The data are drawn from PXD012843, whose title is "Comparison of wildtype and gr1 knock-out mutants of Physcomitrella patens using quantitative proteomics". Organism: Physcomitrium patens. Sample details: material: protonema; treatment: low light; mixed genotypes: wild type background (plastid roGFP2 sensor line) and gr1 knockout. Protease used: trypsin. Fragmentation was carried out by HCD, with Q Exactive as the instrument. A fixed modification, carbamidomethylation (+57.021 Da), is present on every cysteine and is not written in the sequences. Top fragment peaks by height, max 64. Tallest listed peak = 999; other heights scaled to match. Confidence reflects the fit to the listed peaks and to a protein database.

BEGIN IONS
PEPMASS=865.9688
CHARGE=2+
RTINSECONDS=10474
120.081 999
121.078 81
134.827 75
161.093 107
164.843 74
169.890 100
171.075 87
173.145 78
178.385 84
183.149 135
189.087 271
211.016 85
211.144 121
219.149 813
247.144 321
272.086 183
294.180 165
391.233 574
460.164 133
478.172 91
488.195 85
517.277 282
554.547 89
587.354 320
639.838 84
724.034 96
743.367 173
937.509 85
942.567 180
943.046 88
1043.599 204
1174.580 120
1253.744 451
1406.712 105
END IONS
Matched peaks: immonium F (120.081) | y3+ (391.233) | y11+ (1253.744) | y5+ (587.354) | b2+ (189.087) | y9+ (1043.599) | y8+ (942.567) | y2+ (294.180) | PL-CO internal (183.149) | b5-H2O+ (460.164) | PL internal (211.144) | a2+ (161.093) | b5+ (478.172) | b2-H2O+ (171.075)
Call: STSSDPLTLEIPVPFK (prob. 0.90)
Modifications: none; Precursor mass error: +5.3 ppm; Explained intensity: 55%; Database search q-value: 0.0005; Protein's organism: Physcomitrium patens; Precursor neutral mass: 1729.923 Da; Peptide ends: one end was not made by the enzyme; Residues the ladder does not order: S1-T2, S3-D5, P6-L7, L9-I11, P12-V13, F15-K16